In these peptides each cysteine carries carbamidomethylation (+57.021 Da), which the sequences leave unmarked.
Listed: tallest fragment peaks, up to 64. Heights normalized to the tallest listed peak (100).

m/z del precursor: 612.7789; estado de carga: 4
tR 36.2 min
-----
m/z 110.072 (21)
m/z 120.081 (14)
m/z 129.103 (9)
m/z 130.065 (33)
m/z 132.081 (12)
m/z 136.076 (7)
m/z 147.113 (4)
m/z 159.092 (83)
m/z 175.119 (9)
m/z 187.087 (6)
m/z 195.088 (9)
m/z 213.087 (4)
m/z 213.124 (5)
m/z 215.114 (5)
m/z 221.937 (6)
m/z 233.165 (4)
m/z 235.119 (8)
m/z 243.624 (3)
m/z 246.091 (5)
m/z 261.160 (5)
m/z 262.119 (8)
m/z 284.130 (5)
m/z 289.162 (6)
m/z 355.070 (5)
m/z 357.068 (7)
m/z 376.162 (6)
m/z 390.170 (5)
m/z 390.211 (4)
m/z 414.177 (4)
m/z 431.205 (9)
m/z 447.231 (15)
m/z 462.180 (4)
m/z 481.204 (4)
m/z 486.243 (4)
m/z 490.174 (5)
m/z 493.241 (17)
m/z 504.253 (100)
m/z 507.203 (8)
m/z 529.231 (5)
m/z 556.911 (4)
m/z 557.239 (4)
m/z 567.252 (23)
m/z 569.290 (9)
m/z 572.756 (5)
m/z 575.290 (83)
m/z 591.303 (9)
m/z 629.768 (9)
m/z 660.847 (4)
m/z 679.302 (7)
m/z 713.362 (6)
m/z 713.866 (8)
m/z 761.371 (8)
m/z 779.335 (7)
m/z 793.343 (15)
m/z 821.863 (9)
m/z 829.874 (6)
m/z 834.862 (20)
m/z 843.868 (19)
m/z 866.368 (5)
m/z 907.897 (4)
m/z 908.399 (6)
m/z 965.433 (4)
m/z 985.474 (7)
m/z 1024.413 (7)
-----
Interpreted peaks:
y1 175.119
y3 289.162
y4 390.211
y5 447.231
y6 504.253
y7 575.290
y8 761.371
b2 195.088
b5 567.252
b5^2+ 284.130
b7 779.335
b7^2+ 390.170
b9 1024.413
b11^2+ 629.768
b12^2+ 679.302
b15^2+ 793.343
b15^3+ 529.231
b16^2+ 843.868
y2-NH3 215.114
y6-H2O 486.243
y6-H2O^2+ 243.624
b16-H2O^2+ 834.862
DP internal 213.087
PH internal 235.119
NM internal 246.091
imm(H) 110.072
imm(W) 159.092
Best match: HGKEDPDNMPHVGGNTWAGGTGGR picked at isotope +1 0.90
Calculated mass: 2446.0833 Da
Intensity explained: 65%
Bond coverage: 14 of 23
Protein match: von Willebrand factor A domain-containing protein 8 (VWA8, A3KMH1)
Taxon: Homo sapiens
Order taken from the database: H1-G2, K3-D5, P6-D7, N8-M9, P10-H11, G13-N15

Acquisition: Source organism: Homo sapiens. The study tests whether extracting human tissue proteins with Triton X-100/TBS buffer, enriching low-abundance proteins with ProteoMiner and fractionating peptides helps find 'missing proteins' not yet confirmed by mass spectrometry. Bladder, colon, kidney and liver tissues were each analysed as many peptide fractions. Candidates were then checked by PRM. Enzymatic digestion was performed using trypsin. MS2 fragmentation method: HCD.